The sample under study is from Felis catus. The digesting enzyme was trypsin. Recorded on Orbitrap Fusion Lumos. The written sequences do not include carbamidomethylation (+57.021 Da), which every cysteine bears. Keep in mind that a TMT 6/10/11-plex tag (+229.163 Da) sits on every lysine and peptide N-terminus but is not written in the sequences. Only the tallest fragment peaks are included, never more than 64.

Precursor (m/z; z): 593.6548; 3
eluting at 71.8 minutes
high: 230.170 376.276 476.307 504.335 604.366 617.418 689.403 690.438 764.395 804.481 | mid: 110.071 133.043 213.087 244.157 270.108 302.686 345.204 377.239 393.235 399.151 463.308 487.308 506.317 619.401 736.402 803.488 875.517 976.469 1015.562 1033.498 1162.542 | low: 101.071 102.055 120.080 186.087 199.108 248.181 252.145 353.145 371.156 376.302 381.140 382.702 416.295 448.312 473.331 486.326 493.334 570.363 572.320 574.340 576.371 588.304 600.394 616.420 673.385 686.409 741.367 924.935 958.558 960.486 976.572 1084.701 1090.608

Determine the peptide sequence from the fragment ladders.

The precursor is at m/z 593.6548, its charge is 3+, and its neutral mass is 1777.943 Da.

y series, read from the C-terminus, starting from water plus a proton (19.018):
y1 376.276: +357.258 = K(+229.16)
y2 504.335: +128.059 = Q
y3 617.418: +113.083 = L/I
y 803.488: +186.070 = tentatively W, or A + D, or E + G, order unknown
y 1015.562: +212.074 = tentatively D + P, order unknown
End of the y ladder to MH+: 763.39 = an unread stretch

The b ladder begins at 1.007 (a proton) and is read from the N-terminus:
b1 377.239: +376.232 = F with the terminal +229.16
b2 476.307: +99.068 = V
b3 604.366: +128.059 = Q
b4 764.395: +160.029 = C(+57.02)
b6 976.469: +212.074 = tentatively D + P, order unknown
b7 1033.498: +57.029 = G
b8 1162.542: +129.044 = E
Taking water and the last b ion from MH+ leaves 598.40 = an unread stretch

Combined: FVQC<212.074>GELQK. These steps give only the mass of each gap. Leu and Ile weigh the same, so both are written L.

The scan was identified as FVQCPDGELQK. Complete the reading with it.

- PD: calculated 212.080, observed 212.074
Its calculated mass is 1777.944 Da, and the precursor gives 1777.943.

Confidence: firm, 99%
Annotated peaks: 101.071 (Imm-Q) | 102.055 (Imm-E) | 120.080 (Imm-F) | 133.043 (Imm-C(cam)) | 213.087 (int PD) | 230.170 (cleaved tag) | 244.157 (y2-NH3++) | 270.108 (int PDG) | 376.276 (y1) | 377.239 (b1) | 393.235 (y5-H2O++) | 399.151 (int PDGE) | 448.312 (a2) | 476.307 (b2) | 486.326 (y2-H2O) | 487.308 (y2-NH3) | 504.335 (y2) | 576.371 (a3) | 588.304 (y8++) | 600.394 (y3-NH3) | 604.366 (b3) | 617.418 (y3) | 736.402 (a4) | 764.395 (b4) | 803.488 (y5) | 976.469 (b6) | 1015.562 (y7) | 1033.498 (b7) | 1162.542 (b8)